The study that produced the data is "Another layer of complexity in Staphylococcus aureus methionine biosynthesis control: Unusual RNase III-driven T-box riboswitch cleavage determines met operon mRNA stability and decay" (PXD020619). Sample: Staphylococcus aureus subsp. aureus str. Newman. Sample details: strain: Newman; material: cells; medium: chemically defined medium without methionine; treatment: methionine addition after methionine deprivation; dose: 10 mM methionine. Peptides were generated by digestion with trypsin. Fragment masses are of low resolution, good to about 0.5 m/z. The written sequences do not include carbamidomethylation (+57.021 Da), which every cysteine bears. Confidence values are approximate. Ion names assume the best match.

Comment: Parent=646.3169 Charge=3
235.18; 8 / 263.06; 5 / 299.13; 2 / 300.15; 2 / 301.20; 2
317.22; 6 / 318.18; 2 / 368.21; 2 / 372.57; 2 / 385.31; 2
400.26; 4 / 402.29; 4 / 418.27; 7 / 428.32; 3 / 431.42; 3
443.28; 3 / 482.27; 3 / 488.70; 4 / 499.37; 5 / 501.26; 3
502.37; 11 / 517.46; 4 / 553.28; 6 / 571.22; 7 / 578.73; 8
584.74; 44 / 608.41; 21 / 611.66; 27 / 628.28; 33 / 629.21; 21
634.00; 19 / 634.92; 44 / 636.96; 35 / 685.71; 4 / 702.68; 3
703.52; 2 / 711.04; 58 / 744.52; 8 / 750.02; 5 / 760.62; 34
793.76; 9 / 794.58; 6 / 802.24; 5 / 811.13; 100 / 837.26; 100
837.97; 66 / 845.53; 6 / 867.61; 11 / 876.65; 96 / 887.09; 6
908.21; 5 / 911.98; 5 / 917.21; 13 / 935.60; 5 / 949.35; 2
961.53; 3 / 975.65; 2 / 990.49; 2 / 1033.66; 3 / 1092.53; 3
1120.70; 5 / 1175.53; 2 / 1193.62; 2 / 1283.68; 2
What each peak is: 299.13 is b3-H2O; 317.22 is b3; 400.26 is b4-H2O; 418.27 is b4; 431.42 is y3; 499.37 is b5-H2O; 502.37 is y4; 584.74 is y15(3+); 608.41 is y16(3+); 711.04 is y12(2+); 744.52 is y6; 760.62 is y13(2+); 811.13 is y14(2+); 845.53 is y7; 867.61 is y15-H2O(2+); 876.65 is y15(2+); 911.98 is y16(2+); 961.53 is b9; 1033.66 is y9; 1092.53 is b10; 1120.70 is y10; 1193.62 is b11; 1283.68 is y11
Candidate: NAMTVHYSGMTLEAQKR (99%)
Modifications: none
Calculated monoisotopic mass: 1935.9295 Da
Explained intensity: 47%
Protein: Formate dehydrogenase (NWMN_0121, A0A0H3KDH5)
Measured neutral mass: 1935.929 Da
Order not fixed by the main ion series: L12-E13, Q15-R17